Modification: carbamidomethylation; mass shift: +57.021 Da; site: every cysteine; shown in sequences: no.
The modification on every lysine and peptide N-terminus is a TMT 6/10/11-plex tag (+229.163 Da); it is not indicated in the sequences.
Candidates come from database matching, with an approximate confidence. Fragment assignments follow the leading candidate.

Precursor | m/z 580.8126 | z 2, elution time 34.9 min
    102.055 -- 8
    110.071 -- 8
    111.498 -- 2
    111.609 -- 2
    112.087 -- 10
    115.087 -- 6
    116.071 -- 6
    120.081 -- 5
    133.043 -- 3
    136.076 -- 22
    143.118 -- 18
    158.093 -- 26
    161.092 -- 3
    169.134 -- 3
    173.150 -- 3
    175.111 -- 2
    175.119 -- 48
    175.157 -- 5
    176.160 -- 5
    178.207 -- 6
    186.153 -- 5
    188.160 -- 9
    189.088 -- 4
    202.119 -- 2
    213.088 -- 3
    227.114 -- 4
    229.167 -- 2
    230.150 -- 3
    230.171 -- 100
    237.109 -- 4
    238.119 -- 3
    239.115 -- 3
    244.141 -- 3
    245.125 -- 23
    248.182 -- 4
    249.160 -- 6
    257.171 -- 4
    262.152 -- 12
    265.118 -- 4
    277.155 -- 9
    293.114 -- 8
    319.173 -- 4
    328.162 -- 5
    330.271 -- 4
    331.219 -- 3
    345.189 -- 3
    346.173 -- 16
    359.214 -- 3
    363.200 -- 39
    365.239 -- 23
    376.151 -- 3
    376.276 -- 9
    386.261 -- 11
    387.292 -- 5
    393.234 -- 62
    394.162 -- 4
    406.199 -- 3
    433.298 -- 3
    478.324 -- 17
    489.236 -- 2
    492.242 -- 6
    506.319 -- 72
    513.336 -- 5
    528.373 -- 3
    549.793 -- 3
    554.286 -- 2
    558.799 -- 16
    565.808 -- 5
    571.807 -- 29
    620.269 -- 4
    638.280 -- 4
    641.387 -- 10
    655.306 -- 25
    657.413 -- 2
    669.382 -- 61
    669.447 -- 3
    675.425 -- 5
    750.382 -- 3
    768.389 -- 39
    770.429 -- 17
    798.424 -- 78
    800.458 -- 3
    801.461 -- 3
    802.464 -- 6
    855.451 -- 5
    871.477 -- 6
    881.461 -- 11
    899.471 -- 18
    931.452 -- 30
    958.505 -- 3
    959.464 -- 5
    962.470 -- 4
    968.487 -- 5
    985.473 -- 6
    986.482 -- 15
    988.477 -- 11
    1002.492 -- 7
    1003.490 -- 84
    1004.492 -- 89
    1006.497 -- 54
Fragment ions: 175.119 y1, 262.152 y2, 363.200 y3, 492.242 y4, 655.306 y5, 768.389 y6, 393.234 b1, 506.319 b2, 669.382 b3, 798.424 b4, 899.471 b5, 158.093 y1-NH3, 244.141 y2-H2O, 245.125 y2-NH3, 345.189 y3-H2O, 346.173 y3-NH3, 638.280 y5-NH3, 750.382 y6-H2O, 881.461 b5-H2O, 968.487 b6-H2O, 365.239 a1, 478.324 a2, 641.387 a3, 770.429 a4, 871.477 a5, 571.807 precursor-H2O^2+, 161.092 internal-TS-CO, 189.088 internal-TS, 249.160 internal-IY-CO, 265.118 internal-YE-CO, 277.155 internal-IY, 293.114 internal-YE, 376.151 internal-YET-H2O, 394.162 internal-YET, 406.199 internal-IYE, 102.055 E immonium, 112.087 R-NH3 immonium, 136.076 Y immonium, 230.171 tag ion
Candidate: YIYETSR (near certain, 99%)
Modified residues: only the fixed ones; Precursor error: +2.6 ppm; Explained intensity: 61%; Backbone bonds with an ion: 6 of 6; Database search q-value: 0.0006; Neutral mass: 1159.611 Da; Order not shown by the fragments: none

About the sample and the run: In terms of species, the sample is from Felis catus. Proteolysis was carried out with trypsin. Tandem mass spectra were obtained on Orbitrap Fusion Lumos.